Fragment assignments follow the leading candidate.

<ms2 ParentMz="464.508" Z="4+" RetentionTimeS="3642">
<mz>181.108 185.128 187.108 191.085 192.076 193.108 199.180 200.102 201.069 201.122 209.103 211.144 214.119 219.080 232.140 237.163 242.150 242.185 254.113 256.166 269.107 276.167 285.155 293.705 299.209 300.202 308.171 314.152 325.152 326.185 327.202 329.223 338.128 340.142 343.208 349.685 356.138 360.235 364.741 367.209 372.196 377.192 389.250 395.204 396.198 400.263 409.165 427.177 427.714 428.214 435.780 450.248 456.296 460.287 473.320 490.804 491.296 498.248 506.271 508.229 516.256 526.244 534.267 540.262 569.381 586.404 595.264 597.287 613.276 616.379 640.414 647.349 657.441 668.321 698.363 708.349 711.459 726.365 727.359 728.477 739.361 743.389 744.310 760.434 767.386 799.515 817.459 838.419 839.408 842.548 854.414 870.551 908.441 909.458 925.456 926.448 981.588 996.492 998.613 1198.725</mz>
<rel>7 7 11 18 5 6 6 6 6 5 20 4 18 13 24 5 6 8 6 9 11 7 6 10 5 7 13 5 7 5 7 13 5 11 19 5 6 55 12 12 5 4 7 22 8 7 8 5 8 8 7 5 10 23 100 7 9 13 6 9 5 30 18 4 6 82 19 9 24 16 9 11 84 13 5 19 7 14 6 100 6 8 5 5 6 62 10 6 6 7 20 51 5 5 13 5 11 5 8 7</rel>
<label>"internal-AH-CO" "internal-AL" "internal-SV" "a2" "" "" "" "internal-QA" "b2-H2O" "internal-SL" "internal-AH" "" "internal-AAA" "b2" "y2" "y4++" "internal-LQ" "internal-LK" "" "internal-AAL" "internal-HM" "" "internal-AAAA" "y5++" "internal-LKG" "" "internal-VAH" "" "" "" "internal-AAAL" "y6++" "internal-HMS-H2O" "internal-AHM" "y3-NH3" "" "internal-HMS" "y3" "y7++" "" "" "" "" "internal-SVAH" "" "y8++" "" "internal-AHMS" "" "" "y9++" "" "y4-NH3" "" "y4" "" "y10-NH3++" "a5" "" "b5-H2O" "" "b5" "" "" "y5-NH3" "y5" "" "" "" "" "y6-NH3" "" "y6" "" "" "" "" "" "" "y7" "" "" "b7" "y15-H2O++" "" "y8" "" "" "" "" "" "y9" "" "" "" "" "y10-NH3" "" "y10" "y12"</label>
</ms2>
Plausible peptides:
1) MSVAHMSLQAAAALLKGR	99%
PTMs: none
Calculated monoisotopic mass: 1853.9968 Da
Intensity explained: 69%
Protein match: Inactive rhomboid protein 2 (RHBDF2, Q6PJF5)
Protein's organism: Homo sapiens
Neutral mass: 1854.003 Da
Order not fixed by the main ion series: M1-S2, V3-H5, G17-R18

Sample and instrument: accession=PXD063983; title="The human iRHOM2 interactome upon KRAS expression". The sample analysed here came from Homo sapiens. Recorded for this sample: material: cells (anti-HA immunoprecipitate); genotype: HA-iRhom2 wild type; treatment: GFP control; medium: DMEM high glucose with 10% FBS; extract: anti-HA pull-down, on-bead tryptic digest. Enzyme used for proteolysis: trypsin. Data were collected with HCD fragmentation on Q Exactive.